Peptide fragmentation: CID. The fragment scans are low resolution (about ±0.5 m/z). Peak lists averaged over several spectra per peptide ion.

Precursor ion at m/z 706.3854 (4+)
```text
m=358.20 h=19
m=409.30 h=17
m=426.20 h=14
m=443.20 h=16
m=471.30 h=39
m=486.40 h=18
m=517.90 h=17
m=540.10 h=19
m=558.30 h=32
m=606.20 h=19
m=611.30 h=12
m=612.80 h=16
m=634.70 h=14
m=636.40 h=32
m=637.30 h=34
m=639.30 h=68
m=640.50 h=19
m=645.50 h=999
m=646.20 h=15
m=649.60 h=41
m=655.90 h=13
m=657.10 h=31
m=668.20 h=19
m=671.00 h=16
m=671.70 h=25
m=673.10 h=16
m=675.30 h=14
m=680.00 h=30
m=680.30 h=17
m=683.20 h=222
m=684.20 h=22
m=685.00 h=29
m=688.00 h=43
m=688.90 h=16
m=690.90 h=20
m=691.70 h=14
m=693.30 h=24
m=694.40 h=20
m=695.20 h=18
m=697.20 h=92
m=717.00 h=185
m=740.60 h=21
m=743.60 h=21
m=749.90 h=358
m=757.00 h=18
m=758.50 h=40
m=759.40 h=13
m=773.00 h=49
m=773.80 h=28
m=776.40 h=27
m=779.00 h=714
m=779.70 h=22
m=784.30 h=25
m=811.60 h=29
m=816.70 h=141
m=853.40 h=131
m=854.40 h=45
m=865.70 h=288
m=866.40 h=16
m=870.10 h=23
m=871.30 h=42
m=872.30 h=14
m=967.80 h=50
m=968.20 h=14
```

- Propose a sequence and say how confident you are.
  1) EVFLSVTIPERPGSFEALHNIITPR - 99%

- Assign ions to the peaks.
  y17^3+ (645.50), y21^3+ (779.00), y20^3+ (749.90), y23^3+ (865.70), y18^3+ (683.20), y19^3+ (717.00), y22^3+ (816.70), y17^2+ (967.80), b7-H2O (758.50), b4-H2O (471.30), b12^2+ (685.00), b7-H2O iso1 (759.40)

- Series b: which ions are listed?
  b12.

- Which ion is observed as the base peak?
  You are looking at y17^3+ at m/z 645.50, which corresponds to the last 17 residues (PERPGSFEALHNIITPR), charge 3+.